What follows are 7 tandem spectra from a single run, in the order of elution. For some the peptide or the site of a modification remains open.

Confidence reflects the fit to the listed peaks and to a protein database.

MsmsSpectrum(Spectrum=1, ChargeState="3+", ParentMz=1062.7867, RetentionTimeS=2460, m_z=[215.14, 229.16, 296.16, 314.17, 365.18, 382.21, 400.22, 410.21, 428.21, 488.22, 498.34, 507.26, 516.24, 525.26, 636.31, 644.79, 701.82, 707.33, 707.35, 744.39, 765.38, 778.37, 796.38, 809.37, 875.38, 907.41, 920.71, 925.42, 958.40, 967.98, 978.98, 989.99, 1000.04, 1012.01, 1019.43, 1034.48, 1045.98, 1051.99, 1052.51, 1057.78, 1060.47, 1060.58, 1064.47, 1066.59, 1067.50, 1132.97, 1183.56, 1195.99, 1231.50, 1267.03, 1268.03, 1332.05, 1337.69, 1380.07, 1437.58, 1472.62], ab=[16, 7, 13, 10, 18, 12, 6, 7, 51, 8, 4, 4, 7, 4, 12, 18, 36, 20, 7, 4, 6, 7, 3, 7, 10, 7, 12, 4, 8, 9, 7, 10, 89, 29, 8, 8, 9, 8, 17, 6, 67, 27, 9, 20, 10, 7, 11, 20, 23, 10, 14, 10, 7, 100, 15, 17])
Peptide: EIANPEAAEEEEEEDVNPSEVDREEDGR - very likely, 90%
Formula: C127H196N36O60; Mass error: -0.3 ppm
Annotated peaks:
m/z 1380.07: y24++
m/z 428.21: b4
m/z 701.82: y12++
m/z 1231.50: y21++
m/z 1195.99: y20++
m/z 707.33: b7-H2O
m/z 644.79: y11++
m/z 1472.62: y26++
m/z 215.14: a2
m/z 296.16: b3-H2O
m/z 636.31: b6-H2O
m/z 314.17: b3
m/z 1267.03: y22++
m/z 958.40: y25+++
m/z 488.22: y8++
m/z 778.37: b8-H2O
m/z 907.41: b9-H2O
m/z 410.21: b4-H2O
m/z 400.22: a4
m/z 507.26: b5-H2O
m/z 525.26: b5
m/z 925.42: b9
m/z 796.38: b8

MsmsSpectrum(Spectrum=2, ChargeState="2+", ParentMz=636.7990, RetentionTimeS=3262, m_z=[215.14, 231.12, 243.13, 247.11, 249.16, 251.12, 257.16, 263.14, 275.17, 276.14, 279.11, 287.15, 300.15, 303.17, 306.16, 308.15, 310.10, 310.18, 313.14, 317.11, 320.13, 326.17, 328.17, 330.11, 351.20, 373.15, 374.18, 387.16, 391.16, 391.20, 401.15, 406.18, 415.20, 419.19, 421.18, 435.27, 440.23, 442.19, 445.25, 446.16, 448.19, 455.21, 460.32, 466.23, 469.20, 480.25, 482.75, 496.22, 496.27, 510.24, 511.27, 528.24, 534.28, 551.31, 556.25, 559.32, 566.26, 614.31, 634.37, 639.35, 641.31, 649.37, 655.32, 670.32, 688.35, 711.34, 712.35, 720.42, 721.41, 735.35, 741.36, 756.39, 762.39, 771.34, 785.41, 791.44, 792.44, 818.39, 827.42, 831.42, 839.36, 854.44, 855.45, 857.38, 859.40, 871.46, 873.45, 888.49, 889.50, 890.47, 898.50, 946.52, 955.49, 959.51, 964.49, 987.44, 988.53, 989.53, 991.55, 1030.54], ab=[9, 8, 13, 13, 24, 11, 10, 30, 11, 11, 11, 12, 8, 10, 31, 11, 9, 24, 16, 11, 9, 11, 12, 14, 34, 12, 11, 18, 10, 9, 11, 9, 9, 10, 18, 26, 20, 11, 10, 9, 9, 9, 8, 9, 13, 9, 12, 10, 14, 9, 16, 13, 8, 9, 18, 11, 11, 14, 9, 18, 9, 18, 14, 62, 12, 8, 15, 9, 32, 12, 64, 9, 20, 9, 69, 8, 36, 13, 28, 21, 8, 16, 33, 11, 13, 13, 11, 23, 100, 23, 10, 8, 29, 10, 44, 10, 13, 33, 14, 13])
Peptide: ADMTLAGFDGFK - very likely, 90%
Formula: C57H85N13O18S; Mass error: -1.7 ppm; Protein match: (thale cress) hypothetical protein (At3g04470, A0A384KM82); Position in protein: 185-196; Species: Arabidopsis thaliana
Annotated peaks:
m/z 741.36: y7
m/z 670.32: y6
m/z 351.20: y3
m/z 955.49: y9
m/z 854.44: y8
m/z 401.15: b4-H2O
m/z 466.23: y4

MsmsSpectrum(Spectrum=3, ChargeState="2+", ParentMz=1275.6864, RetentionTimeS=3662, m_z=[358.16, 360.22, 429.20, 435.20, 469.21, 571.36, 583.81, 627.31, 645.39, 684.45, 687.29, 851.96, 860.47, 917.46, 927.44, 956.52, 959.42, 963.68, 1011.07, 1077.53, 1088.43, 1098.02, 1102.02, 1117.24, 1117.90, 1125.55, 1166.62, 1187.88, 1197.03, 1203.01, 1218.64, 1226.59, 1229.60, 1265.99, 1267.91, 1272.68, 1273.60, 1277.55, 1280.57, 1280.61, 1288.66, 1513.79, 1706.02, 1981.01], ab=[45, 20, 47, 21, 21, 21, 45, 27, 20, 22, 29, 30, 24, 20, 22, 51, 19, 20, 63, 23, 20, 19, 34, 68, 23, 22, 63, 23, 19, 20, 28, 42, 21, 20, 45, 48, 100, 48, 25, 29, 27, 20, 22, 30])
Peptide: SVDDLPPSSASAVTPLGSSVIPIVNK - toss-up, 60%
Annotated peaks:
m/z 1011.07: y21++
m/z 1226.59: b13
m/z 1981.01: b21
m/z 360.22: y3

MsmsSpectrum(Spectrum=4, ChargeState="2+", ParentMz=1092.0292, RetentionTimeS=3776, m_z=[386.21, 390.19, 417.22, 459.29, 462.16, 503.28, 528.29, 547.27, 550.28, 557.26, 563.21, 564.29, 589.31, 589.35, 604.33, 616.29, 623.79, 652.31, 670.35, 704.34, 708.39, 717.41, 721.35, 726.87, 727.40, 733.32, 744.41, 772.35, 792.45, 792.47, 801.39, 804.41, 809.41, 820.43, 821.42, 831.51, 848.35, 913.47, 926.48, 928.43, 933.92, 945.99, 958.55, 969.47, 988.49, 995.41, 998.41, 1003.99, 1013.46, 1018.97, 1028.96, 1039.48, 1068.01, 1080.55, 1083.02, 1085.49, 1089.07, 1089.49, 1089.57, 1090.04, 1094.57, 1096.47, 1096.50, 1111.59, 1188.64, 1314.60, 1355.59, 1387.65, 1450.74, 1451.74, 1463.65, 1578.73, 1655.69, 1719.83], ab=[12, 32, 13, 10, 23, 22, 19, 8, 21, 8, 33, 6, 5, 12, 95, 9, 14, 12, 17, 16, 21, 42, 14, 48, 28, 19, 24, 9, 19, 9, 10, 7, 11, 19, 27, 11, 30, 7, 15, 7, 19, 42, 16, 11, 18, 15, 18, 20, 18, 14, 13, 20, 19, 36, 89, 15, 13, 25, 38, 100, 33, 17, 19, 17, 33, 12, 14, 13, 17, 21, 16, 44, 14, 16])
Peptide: M[Oxidation]ANETGLDFTEQIITLENK - near certain, 99%
Formula: C93H151N23O35S; Mass error: -1.2 ppm
Annotated peaks:
m/z 604.33: y5
m/z 1083.02: precursor-H2O++
m/z 717.41: y6
m/z 563.21: b5
m/z 1188.64: y10
m/z 390.19: y3
m/z 848.35: b8
m/z 462.16: b4
m/z 503.28: y4
m/z 1451.74: y12 13C
m/z 733.32: b7
m/z 1096.47: b10
m/z 1450.74: y12
m/z 958.55: y8
m/z 995.41: b9

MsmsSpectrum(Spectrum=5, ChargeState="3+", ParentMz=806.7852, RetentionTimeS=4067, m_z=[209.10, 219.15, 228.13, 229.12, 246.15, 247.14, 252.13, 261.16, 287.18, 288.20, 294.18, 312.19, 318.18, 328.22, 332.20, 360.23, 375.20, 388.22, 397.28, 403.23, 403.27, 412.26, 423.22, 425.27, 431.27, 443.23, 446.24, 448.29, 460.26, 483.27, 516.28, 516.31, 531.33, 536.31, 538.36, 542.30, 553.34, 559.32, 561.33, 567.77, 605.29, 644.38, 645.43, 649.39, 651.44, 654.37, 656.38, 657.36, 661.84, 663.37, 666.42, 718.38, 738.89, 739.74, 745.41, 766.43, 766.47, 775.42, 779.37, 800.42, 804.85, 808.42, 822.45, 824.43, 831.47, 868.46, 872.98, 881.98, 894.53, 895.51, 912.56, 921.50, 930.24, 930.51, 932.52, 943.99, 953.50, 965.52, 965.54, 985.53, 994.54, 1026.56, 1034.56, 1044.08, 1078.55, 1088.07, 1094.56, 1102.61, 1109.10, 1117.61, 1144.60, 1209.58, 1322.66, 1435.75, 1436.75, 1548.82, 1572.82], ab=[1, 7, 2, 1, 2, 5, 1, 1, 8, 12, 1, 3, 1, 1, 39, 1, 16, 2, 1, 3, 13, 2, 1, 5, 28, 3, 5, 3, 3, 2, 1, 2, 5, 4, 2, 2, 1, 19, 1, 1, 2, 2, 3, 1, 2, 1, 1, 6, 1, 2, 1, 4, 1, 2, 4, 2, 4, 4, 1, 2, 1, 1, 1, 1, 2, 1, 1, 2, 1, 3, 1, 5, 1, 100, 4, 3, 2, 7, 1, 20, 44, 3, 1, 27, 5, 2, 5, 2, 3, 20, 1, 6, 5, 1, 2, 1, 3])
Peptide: ALFVQPTLLLLDEPTNHLDLR - near certain, 99%
Formula: C111H180N28O32; Mass error: +0.8 ppm
Annotated peaks:
m/z 930.51: y16++
m/z 994.54: y17++
m/z 332.20: b3
m/z 431.27: b4
m/z 1044.08: y18++
m/z 985.53: y17-H2O++
m/z 1117.61: y19++
m/z 559.32: b5
m/z 375.20: y6-H2O++
m/z 403.27: a4
m/z 288.20: y2
m/z 219.15: int FV-CO
m/z 965.52: y8
m/z 1209.58: y10
m/z 1094.56: y9
m/z 921.50: y16-H2O++
m/z 247.14: int FV
m/z 425.27: int PTLL
m/z 531.33: a5
m/z 1322.66: y11
m/z 718.38: y12++
m/z 745.41: y19+++
m/z 312.19: int PTL
m/z 403.23: y3
m/z 1109.10: y19-NH3++
m/z 228.13: int VQ
m/z 881.98: y15++
m/z 516.31: y4
m/z 651.44: int PTLLLL
m/z 542.30: b5-NH3
m/z 831.47: y14++
m/z 1436.75: y12 13C
m/z 605.29: y10++
m/z 872.98: y15-H2O++
m/z 661.84: y11++
m/z 656.38: b6
m/z 360.23: int LFV
m/z 822.45: y14-H2O++
m/z 1548.82: y13
m/z 229.12: int LD
m/z 1435.75: y12
m/z 328.22: int TLL
m/z 294.18: int PTL-H2O
m/z 318.18: y5-H2O++
m/z 868.46: y7

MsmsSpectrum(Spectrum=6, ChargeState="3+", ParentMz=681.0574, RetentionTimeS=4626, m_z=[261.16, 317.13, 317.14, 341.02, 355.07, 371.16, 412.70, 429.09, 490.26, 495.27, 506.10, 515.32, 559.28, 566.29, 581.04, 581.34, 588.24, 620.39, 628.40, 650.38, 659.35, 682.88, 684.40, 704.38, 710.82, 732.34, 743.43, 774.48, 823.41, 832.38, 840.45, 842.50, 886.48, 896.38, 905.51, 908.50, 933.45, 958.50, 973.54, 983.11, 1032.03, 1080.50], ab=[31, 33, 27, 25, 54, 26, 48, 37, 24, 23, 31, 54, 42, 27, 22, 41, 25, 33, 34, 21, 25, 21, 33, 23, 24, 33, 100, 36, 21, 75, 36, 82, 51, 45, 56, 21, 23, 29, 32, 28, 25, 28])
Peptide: IFSPNVLDISLVDLPGITK - very likely, 90%
Formula: C95H157N21O28; Mass error: -0.2 ppm
Annotated peaks:
m/z 743.43: y7
m/z 842.50: y8
m/z 515.32: y5
m/z 886.48: b8
m/z 559.28: b5
m/z 628.40: y6
m/z 261.16: b2

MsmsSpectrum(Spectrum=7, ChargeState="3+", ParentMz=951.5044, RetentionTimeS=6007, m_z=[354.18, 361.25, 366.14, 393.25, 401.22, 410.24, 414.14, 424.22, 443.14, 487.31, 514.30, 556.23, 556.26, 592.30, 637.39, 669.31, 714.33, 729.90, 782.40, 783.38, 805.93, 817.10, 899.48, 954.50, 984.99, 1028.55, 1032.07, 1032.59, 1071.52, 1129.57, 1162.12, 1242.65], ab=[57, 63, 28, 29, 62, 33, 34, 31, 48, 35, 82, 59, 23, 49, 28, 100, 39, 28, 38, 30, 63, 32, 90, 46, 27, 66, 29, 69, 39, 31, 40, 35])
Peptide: LTWLPDTNELVNLTLTEFDYLITK - very likely, 90%
Formula: C133H206N28O41; Mass error: +0.6 ppm
Annotated peaks:
m/z 899.48: y7
m/z 514.30: b4
m/z 1028.55: y8
m/z 361.25: y3
m/z 401.22: b3
m/z 1242.65: y10
m/z 1129.57: y9
m/z 637.39: y5

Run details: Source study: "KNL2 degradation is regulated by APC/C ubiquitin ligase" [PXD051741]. Organism: Arabidopsis thaliana. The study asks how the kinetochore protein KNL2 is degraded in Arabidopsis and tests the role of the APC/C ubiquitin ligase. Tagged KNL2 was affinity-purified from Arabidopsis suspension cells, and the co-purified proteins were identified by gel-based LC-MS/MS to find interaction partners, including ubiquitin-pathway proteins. The sample: extract: IgG bead affinity purification, in-gel tryptic digest. Peptides were generated by digestion with trypsin. The experiment used maXis as its mass spectrometer.